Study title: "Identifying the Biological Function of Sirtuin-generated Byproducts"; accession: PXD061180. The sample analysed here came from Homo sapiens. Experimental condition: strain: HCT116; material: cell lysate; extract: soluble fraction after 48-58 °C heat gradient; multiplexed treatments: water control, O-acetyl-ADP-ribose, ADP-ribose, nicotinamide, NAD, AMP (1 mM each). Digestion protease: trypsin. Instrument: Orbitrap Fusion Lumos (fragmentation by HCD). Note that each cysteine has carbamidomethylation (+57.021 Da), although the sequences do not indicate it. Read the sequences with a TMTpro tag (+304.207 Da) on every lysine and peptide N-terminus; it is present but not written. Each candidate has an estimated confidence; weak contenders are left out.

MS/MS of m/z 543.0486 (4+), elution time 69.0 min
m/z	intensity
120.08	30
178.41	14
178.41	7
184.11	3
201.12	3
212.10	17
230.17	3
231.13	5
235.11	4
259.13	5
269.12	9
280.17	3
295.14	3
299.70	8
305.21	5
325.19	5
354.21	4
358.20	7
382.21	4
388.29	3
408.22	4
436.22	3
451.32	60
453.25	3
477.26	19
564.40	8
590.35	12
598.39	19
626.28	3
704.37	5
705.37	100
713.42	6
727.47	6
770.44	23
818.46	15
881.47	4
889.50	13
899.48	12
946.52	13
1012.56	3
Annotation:
  451.32 y1
  598.39 y2
  299.70 y2^2
  713.42 y3
  770.44 y4
  899.48 y5
  1012.56 y6
  477.26 b2
  590.35 b3
  705.37 b4
  818.46 b5
  889.50 b6
  946.52 b7
  881.47 y5-H2O
  184.11 internal PN-CO
  212.10 internal PN
  269.12 internal GPN
  325.19 internal PNL
  382.21 internal GPNL
  626.28 internal PNLEGD
  120.08 imm. F
  305.21 intact tag
Peptide: GDLDIAGPNLEGDFK [confident, 99%]
Modifications: only the fixed ones
Elemental formula: C84[13C]14H155N19[15N]4O31
Mass error: +2.0 ppm
From protein: Neuroblast differentiation-associated protein AHNAK (AHNAK, Q09666)
Residues: 3431-3445
Observed mass: 2168.165 Da
Order not fixed by the main ion series: G1-D2, P8-N9